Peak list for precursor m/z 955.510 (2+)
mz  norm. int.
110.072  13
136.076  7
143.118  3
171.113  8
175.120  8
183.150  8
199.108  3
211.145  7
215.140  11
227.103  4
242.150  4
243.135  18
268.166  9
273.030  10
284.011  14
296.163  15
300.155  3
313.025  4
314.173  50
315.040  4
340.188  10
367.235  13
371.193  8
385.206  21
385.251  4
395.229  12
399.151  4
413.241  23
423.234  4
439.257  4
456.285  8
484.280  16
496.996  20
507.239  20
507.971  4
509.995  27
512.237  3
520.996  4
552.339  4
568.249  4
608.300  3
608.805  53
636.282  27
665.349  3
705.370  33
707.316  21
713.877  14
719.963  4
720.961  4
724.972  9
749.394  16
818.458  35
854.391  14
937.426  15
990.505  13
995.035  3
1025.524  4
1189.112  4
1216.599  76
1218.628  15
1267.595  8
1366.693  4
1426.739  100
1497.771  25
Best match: ELAVAPLPEGDLPGQFTR
Assignment confidence: high
Explained intensity: 65%
Bond coverage: 11 of 17
From protein: Protein Smaug homolog 1 (SAMD4A, Q9UPU9)
Location: 482-499
Precursor neutral mass: 1909.005 Da
Order not fixed by the main ion series: E1-L2, P8-E9, G10-D11, P13-Q15, F16-T17
Interpreted peaks:
* 143.118 = internal AV-CO
* 171.113 = internal AV
* 175.120 = y1
* 183.150 = internal PL-CO
* 199.108 = internal PE-CO
* 211.145 = internal PL
* 215.140 = a2
* 227.103 = internal PE
* 242.150 = internal AVA
* 243.135 = b2
* 268.166 = internal VAP
* 296.163 = b3-H2O
* 314.173 = b3
* 340.188 = internal LPE
* 395.229 = b4-H2O
* 399.151 = internal PEGD
* 413.241 = b4
* 423.234 = y3
* 456.285 = a5
* 484.280 = b5
* 512.237 = internal PEGDL
* 608.805 = y11^2
* 665.349 = y12^2
* 705.370 = y6
* 713.877 = y13^2
* 749.394 = y14^2
* 818.458 = y7
* 990.505 = y9
* 1216.599 = y11
* 1426.739 = y13
* 1497.771 = y14

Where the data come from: The specimen is from Homo sapiens. MS2 fragmentation method: HCD.